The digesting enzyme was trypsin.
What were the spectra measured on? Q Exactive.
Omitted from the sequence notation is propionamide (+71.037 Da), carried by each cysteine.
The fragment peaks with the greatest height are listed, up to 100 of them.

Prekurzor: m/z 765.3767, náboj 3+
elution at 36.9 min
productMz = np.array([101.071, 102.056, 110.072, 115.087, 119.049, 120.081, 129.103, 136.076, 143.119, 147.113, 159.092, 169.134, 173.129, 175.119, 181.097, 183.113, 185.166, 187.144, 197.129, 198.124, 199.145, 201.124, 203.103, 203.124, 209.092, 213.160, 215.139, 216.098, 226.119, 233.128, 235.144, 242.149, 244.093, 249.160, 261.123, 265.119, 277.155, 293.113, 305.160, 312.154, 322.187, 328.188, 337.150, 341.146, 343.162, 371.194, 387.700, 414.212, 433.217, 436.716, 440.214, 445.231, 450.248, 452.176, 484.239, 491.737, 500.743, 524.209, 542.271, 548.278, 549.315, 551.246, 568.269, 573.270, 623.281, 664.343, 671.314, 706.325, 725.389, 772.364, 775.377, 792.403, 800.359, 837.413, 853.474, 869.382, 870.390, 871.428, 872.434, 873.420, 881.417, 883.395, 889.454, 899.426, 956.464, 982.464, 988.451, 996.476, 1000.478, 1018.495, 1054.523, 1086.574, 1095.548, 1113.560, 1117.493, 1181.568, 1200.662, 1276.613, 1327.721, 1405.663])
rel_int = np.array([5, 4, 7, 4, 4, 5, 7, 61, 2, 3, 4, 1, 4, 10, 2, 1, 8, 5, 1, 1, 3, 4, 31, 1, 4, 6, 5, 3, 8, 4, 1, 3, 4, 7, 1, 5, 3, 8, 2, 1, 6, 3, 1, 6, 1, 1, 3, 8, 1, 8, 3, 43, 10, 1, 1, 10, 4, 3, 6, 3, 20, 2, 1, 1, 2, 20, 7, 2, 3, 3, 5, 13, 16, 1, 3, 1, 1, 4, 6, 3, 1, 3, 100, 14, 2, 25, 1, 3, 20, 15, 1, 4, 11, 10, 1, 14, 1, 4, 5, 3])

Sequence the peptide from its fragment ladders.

The precursor at m/z 765.3767, charge 3+, has a neutral mass of 2293.108 Da.

y series, C-terminal end first, starting from the mass of water plus a proton (19.018):
y1 175.119: +156.101 = R
y2 322.187: +147.068 = F
y3 450.248: +128.061 = Q
y4 549.315: +99.067 = V
y5 664.343: +115.028 = D
y6 792.403: +128.060 = Q
y7 889.454: +97.051 = P
y8 1018.495: +129.041 = E
y9 1181.568: +163.073 = Y
End of the y ladder to MH+: 1112.55 = a gap, not read here

b series, N-terminal residue first, counted from a proton (1.007):
b2 277.155: +276.148 = a gap that may be L/I + Y (this step gives no order)
b3 414.212: +137.057 = H
b4 542.271: +128.059 = Q
b5 671.314: +129.043 = E
b6 800.359: +129.045 = E
b7 899.426: +99.067 = V
b8 1000.478: +101.052 = T
b9 1113.560: +113.082 = L/I
b10 1276.613: +163.053 = Y
b11 1405.663: +129.050 = E

That gives (276.148 Da)HQEEVTLYEPQDVQFR; these steps do not settle the rest. Mass does not tell L from I, so L stands for either.

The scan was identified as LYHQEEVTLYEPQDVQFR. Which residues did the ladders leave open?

276.148 = LY (calculated 276.147)
Whole peptide: calculated 2293.102 Da, measured 2293.108.

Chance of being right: 99%
Fragment annotation: 101.07 Imm-Q; 102.06 Imm-E; 110.07 Imm-H; 120.08 Imm-F; 136.08 Imm-Y; 173.13 int VT-28; 175.12 y1; 183.11 int VT-18; 187.14 int TL-28; 197.13 int TL-18; 198.12 int PQ-28; 201.12 int VT; 215.14 int TL; 216.10 int QD-28; 226.12 int PQ; 244.09 int QD; 249.16 a2; 265.12 int YE-28; 277.16 b2; 293.11 int YE; 305.16 y2-17; 322.19 y2; 341.15 int PQD; 343.16 int QDV; 387.70 y6-18^2; 414.21 b3; 433.22 y3-17; 436.72 y7-17^2; 440.21 int PQDV; 445.23 y7^2; 450.25 y3; 491.74 b8-18^2; 500.74 b8^2; 524.21 int HQEE; 542.27 b4; 548.28 b9-18^2; 549.32 y4; 568.27 int PQDVQ; 664.34 y5; 671.31 b5; 772.36 a6; 775.38 y6-17; 792.40 y6; 800.36 b6; 871.43 a7; 872.43 y7-17; 881.42 b7-18; 889.45 y7; 899.43 b7; 982.46 b8-18; 1000.48 b8; 1018.50 y8; 1095.55 b9-18; 1113.56 b9; 1181.57 y9; 1276.61 b10; 1405.66 b11